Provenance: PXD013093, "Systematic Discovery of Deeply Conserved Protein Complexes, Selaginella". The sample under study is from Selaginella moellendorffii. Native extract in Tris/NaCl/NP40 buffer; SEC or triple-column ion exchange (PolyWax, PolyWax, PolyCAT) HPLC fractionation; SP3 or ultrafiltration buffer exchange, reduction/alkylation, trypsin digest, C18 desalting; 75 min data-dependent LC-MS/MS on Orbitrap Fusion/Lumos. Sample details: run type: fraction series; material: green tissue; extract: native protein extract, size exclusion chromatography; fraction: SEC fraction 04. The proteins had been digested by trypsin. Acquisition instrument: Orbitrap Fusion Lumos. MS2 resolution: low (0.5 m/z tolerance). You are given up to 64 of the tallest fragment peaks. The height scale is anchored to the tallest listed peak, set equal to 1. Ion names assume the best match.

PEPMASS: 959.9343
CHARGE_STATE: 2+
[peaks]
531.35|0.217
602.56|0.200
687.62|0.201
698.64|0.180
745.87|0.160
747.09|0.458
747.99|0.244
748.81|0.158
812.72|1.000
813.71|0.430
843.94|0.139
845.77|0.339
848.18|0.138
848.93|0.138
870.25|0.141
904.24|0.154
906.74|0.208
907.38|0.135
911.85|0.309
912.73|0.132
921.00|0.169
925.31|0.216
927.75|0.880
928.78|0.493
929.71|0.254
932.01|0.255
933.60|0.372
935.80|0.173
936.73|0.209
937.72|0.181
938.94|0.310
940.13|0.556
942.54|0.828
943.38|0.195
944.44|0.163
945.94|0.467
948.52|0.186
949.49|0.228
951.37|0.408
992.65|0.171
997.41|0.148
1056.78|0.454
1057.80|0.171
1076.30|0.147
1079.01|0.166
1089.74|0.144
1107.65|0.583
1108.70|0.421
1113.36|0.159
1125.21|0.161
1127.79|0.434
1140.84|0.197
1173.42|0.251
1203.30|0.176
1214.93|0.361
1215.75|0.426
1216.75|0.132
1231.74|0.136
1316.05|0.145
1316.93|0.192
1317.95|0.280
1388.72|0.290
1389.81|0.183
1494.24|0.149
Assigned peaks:
812.72  y7
927.75  y8
1107.65  b12
928.78  y8 M+1
1056.78  y9
1127.79  y10
813.71  y7 M+1
1108.70  b12 M+1
951.37  parent-H2O++
1214.93  y11
1388.72  b15
602.56  y5
1389.81  b15 M+1
698.64  y6-NH3
992.65  b11
1057.80  y9 M+1
Best candidate: AGGSSEDTSAEDPLAQEVR
Estimated probability: 90%
Also possible: -
PTMs: none
Chemical formula: C76H123N23O35
Explained intensity: 38%
Species: Selaginella moellendorffii